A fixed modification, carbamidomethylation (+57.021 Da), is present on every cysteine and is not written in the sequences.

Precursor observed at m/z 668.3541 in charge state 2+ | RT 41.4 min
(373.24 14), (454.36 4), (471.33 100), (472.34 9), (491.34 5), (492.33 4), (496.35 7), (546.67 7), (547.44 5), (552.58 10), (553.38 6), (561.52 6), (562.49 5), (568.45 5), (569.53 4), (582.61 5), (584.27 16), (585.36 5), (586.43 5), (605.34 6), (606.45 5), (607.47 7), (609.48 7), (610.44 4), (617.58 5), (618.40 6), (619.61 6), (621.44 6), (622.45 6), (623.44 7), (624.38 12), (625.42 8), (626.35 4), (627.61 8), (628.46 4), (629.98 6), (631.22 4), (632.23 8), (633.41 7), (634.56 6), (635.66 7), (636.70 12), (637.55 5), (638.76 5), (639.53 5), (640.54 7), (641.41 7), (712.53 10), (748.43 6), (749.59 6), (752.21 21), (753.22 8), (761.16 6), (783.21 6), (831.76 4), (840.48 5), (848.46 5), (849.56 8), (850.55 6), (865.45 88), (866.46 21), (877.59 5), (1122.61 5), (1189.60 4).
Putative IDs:
- (pyro)-QQQQQQLPINK: very strong, 99%
Modified residues: cyclisation to pyroglutamate on the N-terminus
Error: -0.5 ppm
Intensity explained: 51%
Bonds covered: 5 of 10
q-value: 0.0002
Source protein: CCR4-Not complex component Not1 C-terminal domain-containing protein (TCDM_05608, V5BMX9)
Location: 517-527
Ions assigned:
471.33 y4
584.27 y5 +L
712.53 y6 +Q
840.48 y7 +Q
496.35 b4
624.38 b5 +Q
752.21 b6 +Q
865.45 b7 +L
1189.60 b10 +PIN
454.36 y4-17
848.46 b7-17
472.34 y4 M+1
585.36 y5 M+1
753.22 b6 M+1
866.46 b7 M+1

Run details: Organism(s): Trypanosoma cruzi Dm28c. Sample details: strain: Dm28c; genotype: wild type. Digest: trypsin. Mass spectrometer: LTQ Orbitrap XL ETD. Fragment m/z values are accurate only to about 0.5.